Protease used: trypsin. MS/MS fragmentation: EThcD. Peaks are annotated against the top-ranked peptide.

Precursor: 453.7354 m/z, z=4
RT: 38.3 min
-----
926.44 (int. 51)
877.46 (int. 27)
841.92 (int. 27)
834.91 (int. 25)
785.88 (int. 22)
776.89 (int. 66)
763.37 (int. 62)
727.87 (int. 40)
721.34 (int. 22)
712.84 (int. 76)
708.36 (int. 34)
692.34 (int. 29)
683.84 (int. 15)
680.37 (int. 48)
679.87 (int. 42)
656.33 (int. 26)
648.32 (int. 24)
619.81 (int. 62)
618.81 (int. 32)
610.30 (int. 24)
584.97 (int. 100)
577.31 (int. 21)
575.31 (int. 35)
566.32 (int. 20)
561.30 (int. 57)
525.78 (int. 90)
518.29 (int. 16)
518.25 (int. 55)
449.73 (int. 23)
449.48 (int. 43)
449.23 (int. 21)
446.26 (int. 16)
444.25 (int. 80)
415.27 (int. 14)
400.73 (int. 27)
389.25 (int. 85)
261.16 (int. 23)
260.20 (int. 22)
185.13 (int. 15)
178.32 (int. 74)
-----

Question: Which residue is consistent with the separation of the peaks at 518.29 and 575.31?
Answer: The difference is 57.02, which corresponds to glycine (G), residue mass 57.02.

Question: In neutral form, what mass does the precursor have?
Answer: 1810.912 Da = 4 × (m/z − 1.00728).

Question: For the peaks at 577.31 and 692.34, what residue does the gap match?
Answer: A difference of 115.03 is observed; it matches aspartate (D), residue mass 115.03.

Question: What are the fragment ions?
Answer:
m/z 260.20: y2
m/z 261.16: c2
m/z 389.25: c3
m/z 400.73: c7^2+
m/z 444.25: c8^2+
m/z 446.26: y4
m/z 449.23: prec-18^4+
m/z 449.48: prec-17^4+
m/z 449.73: prec-17^4+ 13C
m/z 518.25: b14^3+
m/z 518.29: c4
m/z 525.78: c9^2+
m/z 561.30: c10^2+
m/z 575.31: c5
m/z 577.31: z5
m/z 610.30: b11^2+
m/z 618.81: c11^2+
m/z 619.81: z11^2+
m/z 648.32: z12^2+
m/z 656.33: y12^2+
m/z 683.84: b12^2+
m/z 692.34: z6
m/z 708.36: y6
m/z 712.84: z13^2+
m/z 727.87: c13^2+
m/z 763.37: z7
m/z 776.89: z14^2+
m/z 841.92: c15^2+
m/z 926.44: z8

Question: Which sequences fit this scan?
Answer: KDKEGKPSYADFADLK (confidence 99%)

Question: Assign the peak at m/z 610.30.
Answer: The m/z 610.30 peak is b11^2+, meaning the first 11 residues (KDKEGKPSYAD), charge 2+.

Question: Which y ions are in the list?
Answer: y2, y4, y6 and y12.

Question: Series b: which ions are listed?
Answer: b11, b12 and b14.

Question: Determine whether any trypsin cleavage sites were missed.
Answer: 2 left uncut: after K1 and K3.